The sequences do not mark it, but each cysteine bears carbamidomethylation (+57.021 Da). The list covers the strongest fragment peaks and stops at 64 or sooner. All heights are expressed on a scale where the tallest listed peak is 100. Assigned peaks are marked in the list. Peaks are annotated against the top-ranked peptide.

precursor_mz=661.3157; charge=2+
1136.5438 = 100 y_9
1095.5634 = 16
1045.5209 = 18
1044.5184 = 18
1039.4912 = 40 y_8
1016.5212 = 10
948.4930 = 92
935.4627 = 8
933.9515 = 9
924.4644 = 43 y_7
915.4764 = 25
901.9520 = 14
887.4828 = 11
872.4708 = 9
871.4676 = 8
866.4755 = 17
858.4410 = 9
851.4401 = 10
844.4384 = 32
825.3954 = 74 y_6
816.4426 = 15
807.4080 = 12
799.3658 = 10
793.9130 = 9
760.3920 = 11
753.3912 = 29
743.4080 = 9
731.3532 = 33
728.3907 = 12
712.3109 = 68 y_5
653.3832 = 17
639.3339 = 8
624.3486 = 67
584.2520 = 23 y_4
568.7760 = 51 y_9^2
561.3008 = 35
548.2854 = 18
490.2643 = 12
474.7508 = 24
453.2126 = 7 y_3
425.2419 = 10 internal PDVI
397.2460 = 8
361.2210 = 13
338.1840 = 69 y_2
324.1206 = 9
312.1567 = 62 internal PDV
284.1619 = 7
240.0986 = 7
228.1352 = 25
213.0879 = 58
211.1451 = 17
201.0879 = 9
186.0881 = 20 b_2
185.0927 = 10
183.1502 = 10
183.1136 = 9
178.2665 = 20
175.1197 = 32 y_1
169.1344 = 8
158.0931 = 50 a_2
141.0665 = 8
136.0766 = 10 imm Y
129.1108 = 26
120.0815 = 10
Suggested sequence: NAPDVIQMDYR
Confidence: very strong, 99%
Molecular formula: C56H88N16O19S
Monoisotopic mass: 1320.6132 Da
Precursor error: +2.7 ppm
Intensity explained: 43%
Backbone bonds with an ion: 9 of 10
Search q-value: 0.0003
Species: Rhizobium etli
Order not fixed by the main ion series: N1-A2
Likely co-fragmented peptide: RISEMGGLAEQM(ox)VAESVR [z=3] - 361.22 [y_3] | 490.26 [y_4] | 561.30 [y_5] | 731.35 [b_7] | 807.41 [y_7] | 844.44 [b_8] | 915.48 [b_9] | 935.46 [y_8] | 1044.52 [b_10]

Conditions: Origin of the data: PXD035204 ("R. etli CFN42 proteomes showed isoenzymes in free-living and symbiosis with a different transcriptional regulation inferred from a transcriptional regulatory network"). This one is from Rhizobium etli CFN 42. Sample details: strain: CFN42; material: bacteroids from root nodules; setting: symbiosis with Phaseolus vulgaris; time: 18 days post-inoculation. enzyme=trypsin. Instrument: LTQ, HCD.